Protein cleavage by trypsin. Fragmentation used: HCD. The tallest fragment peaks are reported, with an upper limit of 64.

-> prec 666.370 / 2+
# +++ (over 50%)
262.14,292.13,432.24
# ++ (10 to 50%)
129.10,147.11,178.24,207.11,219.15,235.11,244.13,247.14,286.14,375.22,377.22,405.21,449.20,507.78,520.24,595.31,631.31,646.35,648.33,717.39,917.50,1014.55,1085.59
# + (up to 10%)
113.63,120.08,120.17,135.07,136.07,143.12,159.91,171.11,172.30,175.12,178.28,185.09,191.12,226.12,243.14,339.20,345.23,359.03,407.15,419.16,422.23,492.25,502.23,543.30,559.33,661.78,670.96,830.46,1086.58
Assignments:
120.08 imm(F)
175.12 y1
219.15 a2
247.14 b2
286.14 DGL internal
345.23 y3
507.78 y10++
543.30 y11++
646.35 y6
717.39 y7
830.46 y8
917.50 y9
1014.55 y10
1085.59 y11
Rank 1: FVAPSLASVDGLR, probability 0.99
Theoretical neutral mass: 1330.7245 Da
Share of listed intensity explained: 24%
Backbone bonds with an ion: 8 of 12
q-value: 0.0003
Measured neutral mass: 1330.725 Da
Order taken from the database: F1-V2, S8-D10, G11-L12